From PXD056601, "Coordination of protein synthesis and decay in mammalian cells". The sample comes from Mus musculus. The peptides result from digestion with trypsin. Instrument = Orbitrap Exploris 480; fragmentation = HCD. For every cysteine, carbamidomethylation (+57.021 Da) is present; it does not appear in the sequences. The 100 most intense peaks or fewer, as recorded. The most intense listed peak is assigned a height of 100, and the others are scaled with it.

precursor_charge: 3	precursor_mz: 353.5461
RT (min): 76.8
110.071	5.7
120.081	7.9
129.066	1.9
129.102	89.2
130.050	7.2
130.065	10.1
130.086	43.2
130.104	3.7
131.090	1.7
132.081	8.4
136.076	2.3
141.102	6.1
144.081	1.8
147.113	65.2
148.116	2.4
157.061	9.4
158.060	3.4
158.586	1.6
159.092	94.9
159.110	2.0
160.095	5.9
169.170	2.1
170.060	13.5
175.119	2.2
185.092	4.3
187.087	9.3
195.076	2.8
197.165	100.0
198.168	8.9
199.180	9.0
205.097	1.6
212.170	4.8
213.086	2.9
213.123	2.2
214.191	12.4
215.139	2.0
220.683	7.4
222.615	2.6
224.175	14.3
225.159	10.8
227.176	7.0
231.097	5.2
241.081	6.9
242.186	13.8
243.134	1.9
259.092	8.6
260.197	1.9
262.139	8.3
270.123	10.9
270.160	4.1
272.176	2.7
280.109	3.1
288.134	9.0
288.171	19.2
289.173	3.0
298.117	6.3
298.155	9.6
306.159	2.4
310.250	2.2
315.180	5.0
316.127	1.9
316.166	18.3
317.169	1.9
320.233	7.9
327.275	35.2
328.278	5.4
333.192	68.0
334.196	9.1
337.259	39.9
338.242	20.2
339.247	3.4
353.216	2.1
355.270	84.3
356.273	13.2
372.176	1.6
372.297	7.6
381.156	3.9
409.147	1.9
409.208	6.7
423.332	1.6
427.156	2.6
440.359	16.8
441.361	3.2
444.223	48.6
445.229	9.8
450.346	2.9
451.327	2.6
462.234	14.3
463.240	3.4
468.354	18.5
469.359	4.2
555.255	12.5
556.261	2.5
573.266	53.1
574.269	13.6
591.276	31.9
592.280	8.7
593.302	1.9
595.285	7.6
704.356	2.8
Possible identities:
1) KILIEEWK | 0.99
Modifications: none
Monoisotopic mass: 1057.6172 Da
Precursor mass error: -0.7 ppm
Backbone bonds with an ion: 6 of 7
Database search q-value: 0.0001
Taxon: Mus musculus
Observed mass: 1057.616 Da
Marked peaks: y1+ 147.113, y2+ 333.192, y3+ 462.234, y4+ 591.276, y5+ 704.356, b2+ 242.186, b3+ 355.270, b4+ 468.354, y1-H2O+ 129.102, y1-NH3+ 130.086, y2-H2O+ 315.180, y2-NH3+ 316.166, y2-NH3++ 158.586, y3-H2O+ 444.223, y3-H2O++ 222.615, y4-H2O+ 573.266, b2-H2O+ 224.175, b2-NH3+ 225.159, b3-H2O+ 337.259, b3-NH3+ 338.242, b4-H2O+ 450.346, b4-NH3+ 451.327, a2+ 214.191, a3+ 327.275, a4+ 440.359, int(IL-CO) 199.180, int(IE-CO) 215.139, int(IL) 227.176, int(EE-CO) 231.097, int(EE-H2O) 241.081, int(IE) 243.134, int(EE) 259.092, int(EW-CO) 288.134, int(EW-H2O) 298.117, int(EW) 316.127, int(IEE) 372.176, imm(W) 159.092, y1-NH3+ iso1 131.090, y1+ iso1 148.116, imm(W) iso1 160.095, y2-NH3+ iso1 317.169, a3+ iso1 328.278, y2+ iso1 334.196, b3-NH3+ iso1 339.247, b3+ iso1 356.273, a4+ iso1 441.361, y3-H2O+ iso1 445.229, y3+ iso1 463.240, b4+ iso1 469.359, y4-H2O+ iso1 574.269, y4+ iso1 592.280